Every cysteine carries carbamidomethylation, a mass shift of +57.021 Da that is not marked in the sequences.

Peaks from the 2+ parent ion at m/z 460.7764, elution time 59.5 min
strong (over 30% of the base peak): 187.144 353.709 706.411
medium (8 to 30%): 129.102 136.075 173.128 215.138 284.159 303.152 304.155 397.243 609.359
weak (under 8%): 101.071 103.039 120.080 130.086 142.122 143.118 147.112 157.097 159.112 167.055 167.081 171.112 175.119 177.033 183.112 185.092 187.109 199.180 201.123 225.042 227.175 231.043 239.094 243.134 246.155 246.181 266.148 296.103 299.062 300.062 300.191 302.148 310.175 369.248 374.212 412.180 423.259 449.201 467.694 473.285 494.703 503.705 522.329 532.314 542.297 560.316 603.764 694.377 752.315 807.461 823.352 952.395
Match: TLPSVLYK
Est. probability: 0.99
Close rivals: none
Modifications: none | Formula: C44H73N9O12 | Error: +0.4 ppm | Bond coverage: 6 of 7 | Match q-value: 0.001 | From protein: tripeptidyl-peptidase II (AXG93_2415s1050, A0A176VXA7) | Protein positions: 542-549 | Organism: Marchantia polymorpha | Order taken from the database: T1-L2
Explained peaks: 129.102: y1-H2O+; 130.086: y1-NH3+; 136.075: imm(Y); 147.112: y1+; 157.097: internal PS-CO; 159.112: internal SV-CO; 167.081: internal PS-H2O; 185.092: internal PS; 187.109: internal SV; 187.144: a2+; 215.138: b2+; 266.148: internal PSV-H2O; 284.159: internal PSV; 300.191: internal SVL; 310.175: y2+; 353.709: y6++; 397.243: internal LPSV; 423.259: y3+; 522.329: y4+; 609.359: y5+; 706.411: y6+

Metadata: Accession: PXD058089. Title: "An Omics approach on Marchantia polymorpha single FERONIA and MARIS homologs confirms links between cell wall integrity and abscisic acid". The sample was prepared from Marchantia polymorpha. The sample: run type: fraction series; material: thallus with rhizoids; pooled conditions: Tak-1, Tak-2, Mpfer-1, Mpmri-1; extract: strong cation exchange fractionation; fraction: SCX fraction 5. Digestion protease: trypsin. Fragmentation was carried out by HCD, with Q Exactive Plus as the instrument.